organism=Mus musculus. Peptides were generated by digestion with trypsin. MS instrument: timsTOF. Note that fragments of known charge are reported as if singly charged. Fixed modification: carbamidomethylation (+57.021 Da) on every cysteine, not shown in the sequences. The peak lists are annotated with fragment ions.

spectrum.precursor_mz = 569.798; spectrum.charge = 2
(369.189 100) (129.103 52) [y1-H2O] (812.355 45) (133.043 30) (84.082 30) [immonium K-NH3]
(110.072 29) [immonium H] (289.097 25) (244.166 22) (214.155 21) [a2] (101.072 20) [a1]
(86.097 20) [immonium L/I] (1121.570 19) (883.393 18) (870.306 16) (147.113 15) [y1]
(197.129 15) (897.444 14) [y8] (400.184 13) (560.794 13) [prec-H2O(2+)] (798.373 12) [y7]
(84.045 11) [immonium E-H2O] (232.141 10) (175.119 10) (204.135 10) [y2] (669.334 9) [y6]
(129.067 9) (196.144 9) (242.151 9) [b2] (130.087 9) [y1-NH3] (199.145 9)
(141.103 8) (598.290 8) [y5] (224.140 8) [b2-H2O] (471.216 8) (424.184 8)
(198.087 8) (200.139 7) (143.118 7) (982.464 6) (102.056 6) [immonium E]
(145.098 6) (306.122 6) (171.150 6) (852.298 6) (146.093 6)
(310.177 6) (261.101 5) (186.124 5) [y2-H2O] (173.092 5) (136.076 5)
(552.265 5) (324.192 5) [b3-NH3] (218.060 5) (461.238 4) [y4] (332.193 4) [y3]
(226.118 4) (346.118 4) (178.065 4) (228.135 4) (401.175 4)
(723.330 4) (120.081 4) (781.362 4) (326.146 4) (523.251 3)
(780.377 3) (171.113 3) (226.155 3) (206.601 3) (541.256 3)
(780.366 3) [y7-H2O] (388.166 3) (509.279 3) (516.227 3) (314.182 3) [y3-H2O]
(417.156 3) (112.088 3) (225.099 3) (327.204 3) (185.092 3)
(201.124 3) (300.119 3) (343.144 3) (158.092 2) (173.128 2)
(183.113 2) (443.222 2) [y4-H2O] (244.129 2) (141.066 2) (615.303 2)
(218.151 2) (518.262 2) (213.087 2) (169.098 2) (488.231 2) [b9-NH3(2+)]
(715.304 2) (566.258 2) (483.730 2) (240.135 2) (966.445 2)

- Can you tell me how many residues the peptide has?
  It contains 10 residues.

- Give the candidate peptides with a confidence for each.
  QLVEAHEQGK
Estimated confidence: 99%

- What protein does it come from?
  Elongator complex protein 3 (Elp3, Q9CZX0), residues 25 to 34.

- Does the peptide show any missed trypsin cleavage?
  Missed sites: 0.

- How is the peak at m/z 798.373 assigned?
  Assignment for m/z 798.373: y7, i.e. the last 7 residues (EAHEQGK), charge 1+.